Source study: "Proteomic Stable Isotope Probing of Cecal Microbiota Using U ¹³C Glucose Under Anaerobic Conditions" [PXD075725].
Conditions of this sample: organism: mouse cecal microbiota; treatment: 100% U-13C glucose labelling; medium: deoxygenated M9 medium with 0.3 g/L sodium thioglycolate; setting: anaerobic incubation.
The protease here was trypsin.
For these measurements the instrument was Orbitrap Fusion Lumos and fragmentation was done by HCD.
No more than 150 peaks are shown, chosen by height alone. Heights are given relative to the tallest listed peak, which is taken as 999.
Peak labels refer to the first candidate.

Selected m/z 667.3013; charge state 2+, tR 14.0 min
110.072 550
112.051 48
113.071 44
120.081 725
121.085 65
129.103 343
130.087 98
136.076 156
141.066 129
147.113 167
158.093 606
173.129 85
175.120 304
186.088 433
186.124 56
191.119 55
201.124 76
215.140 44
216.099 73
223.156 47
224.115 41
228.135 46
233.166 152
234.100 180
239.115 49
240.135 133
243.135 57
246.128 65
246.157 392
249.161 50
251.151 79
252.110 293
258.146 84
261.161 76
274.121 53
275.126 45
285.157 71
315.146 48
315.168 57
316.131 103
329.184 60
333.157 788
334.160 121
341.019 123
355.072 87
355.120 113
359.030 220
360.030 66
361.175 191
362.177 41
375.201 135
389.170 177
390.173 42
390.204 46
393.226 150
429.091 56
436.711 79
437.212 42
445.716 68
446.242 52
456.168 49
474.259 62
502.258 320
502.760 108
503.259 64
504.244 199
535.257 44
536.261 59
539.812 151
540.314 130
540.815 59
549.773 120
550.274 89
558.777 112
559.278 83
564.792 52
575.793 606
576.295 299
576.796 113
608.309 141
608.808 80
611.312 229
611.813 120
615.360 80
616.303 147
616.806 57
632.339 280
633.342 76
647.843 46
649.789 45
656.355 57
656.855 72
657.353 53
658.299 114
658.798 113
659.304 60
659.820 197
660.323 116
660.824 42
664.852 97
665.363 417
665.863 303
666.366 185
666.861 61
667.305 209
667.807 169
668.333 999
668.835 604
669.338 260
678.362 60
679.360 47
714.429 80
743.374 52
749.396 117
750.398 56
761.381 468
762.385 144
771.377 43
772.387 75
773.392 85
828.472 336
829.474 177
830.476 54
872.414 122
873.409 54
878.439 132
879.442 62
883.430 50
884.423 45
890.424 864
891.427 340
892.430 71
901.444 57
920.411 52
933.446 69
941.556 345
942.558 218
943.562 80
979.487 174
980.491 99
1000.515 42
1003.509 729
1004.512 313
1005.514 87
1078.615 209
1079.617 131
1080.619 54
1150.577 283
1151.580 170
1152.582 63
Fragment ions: 175.12 -> y1 +R | 246.16 -> y2 +A | 393.23 -> y3 +F | 678.36 -> y6 +AVD | 749.40 -> y7 +A | 375.20 -> y7 2+ | 878.44 -> y8 +E | 979.49 -> y9 +T | 558.78 -> y10 2+ +H | 355.12 -> b3 +C(cam)GH | 456.17 -> b4 +T | 158.09 -> y1-NH3 | 549.77 -> y10-H2O 2+ | 658.30 -> precursor-H2O 2+ | 667.31 -> precursor 2+ | 110.07 -> imm. H | 120.08 -> imm. F | 121.09 -> imm. F 13C | 550.27 -> y10-H2O 2+ 13C | 559.28 -> y10 2+ 13C | 658.80 -> precursor-H2O 2+ 13C | 659.30 -> precursor-H2O 2+ 13C2 | 667.81 -> precursor 2+ 13C | 679.36 -> y6 13C | 750.40 -> y7 13C | 879.44 -> y8 13C | 980.49 -> y9 13C
ID: C(cam)GHTEAAVDFAR
Estimated confidence: almost certain, 99%
Monoisotopic mass: 1332.5881 Da; Error: -0.0 ppm; Backbone bonds with an ion: 8 of 11; Measured neutral mass: 1332.588 Da; Residues whose order the peaks leave open: C1-G2, A7-D9